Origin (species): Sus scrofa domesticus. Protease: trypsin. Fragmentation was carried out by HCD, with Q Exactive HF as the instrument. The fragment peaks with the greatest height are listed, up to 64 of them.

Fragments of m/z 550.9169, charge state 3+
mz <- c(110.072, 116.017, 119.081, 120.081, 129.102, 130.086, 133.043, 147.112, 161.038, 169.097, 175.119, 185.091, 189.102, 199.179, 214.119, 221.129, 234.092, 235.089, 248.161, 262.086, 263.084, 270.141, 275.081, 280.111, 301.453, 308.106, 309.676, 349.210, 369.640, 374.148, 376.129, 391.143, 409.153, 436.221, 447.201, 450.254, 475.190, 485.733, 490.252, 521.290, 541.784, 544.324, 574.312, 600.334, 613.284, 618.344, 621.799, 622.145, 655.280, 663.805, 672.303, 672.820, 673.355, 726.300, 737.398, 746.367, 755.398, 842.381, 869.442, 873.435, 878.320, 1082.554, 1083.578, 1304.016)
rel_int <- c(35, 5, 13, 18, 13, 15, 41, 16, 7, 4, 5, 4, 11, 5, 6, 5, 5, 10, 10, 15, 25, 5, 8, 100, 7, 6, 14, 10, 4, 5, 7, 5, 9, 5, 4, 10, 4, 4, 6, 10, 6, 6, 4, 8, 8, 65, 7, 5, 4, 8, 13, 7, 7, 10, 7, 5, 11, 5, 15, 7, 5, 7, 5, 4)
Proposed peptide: C[+57.0215]FTC[+57.0215]NVNHPATTTK (99%)
Modifications: carbamidomethylation on C1 and carbamidomethylation on C4; Calculated mass: 1649.7290 Da; Error: -0.1 ppm; Cleavages seen: 11 of 13; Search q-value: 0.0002
Assigned peaks: 110.072 = H immonium | 120.081 = F immonium | 129.102 = y1-H2O | 130.086 = y1-NH3 | 133.043 = a1 | 147.112 = y1 | 169.097 = internal PA | 214.119 = internal NV | 234.092 = internal TC[+57.0215]-CO | 248.161 = y2 | 262.086 = internal TC[+57.0215] | 275.081 = internal C[+57.0215]N | 280.111 = a2 | 308.106 = b2 | 309.676 = y6++ | 349.210 = y3 | 374.148 = internal C[+57.0215]NV | 376.129 = internal TC[+57.0215]N | 391.143 = b3-H2O | 409.153 = b3 | 450.254 = y4 | 521.290 = y5 | 541.784 = y10++ | 600.334 = y6-H2O | 613.284 = y11-NH3++ | 618.344 = y6 | 621.799 = y11++ | 663.805 = y12-NH3++ | 737.398 = y7-H2O | 755.398 = y7 | 869.442 = y8 | 878.320 = b7-H2O | 1082.554 = y10